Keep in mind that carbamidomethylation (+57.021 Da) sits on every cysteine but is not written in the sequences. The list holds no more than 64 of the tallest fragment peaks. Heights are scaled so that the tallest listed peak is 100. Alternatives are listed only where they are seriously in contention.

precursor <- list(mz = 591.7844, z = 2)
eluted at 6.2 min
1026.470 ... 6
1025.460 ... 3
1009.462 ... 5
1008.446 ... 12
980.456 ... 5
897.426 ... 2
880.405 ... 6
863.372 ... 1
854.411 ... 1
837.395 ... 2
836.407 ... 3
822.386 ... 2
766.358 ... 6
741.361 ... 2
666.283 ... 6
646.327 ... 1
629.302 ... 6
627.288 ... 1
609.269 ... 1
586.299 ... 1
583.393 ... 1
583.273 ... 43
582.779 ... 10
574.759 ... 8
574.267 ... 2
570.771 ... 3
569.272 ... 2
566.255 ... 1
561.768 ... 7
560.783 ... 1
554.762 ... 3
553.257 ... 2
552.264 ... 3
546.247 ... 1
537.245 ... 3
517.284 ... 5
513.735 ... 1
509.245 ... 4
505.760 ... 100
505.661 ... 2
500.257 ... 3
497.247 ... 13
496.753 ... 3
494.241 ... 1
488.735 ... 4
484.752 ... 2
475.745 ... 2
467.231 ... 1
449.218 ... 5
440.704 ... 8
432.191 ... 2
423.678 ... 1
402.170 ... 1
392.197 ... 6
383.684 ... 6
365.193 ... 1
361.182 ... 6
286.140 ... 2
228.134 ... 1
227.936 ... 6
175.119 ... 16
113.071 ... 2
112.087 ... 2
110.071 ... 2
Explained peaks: y1 +R 175.119 | y3 +GE 361.182 | y4 +R 517.284 | y5 +E 646.327 | y6^2 +H 392.197 | y7 +N 897.426 | y7^2 449.218 | y8^2 +I 505.760 | b3 +GDI 286.140 | b5 +NH 537.245 | b6 +E 666.283 | b7 +R 822.386 | b9 +GE 1008.446 | y4-NH3 500.257 | y5-NH3 629.302 | y6-NH3 766.358 | y6-NH3^2 383.684 | y7-NH3 880.405 | y7-NH3^2 440.704 | y8-H2O^2 496.753 | y8-NH3^2 497.247 | y9-NH3^2 554.762 | a5 509.245 | a9 980.456 | prec-H2O^2 582.779 | prec-NH3^2 583.273 | IN internal 228.134 | INH internal 365.193 | imm(H) 110.071 | imm(R-NH3) 112.087
Shortlist:
1. GDINHERGER 0.99
PTMs: none; Theoretical neutral mass: 1181.5537 Da; Cleavages seen: 7 of 9; From protein: Sodium/potassium-transporting ATPase subunit beta-1 (Atp1b1, P14094); Position in protein: 137-146; Protein's organism: Mus musculus; Precursor neutral mass: 1181.554 Da

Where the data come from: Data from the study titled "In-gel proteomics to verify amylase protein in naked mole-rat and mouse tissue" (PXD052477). Organisms in this study: Mus musculus and Heterocephalus glaber. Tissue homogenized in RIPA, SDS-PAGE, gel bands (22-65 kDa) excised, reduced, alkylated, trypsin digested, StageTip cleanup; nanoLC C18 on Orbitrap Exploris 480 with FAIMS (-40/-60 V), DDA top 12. Sample details: extract: in-gel tryptic digest. Proteins were proteolysed with trypsin. MS/MS on Orbitrap Exploris 480, fragmentation by HCD.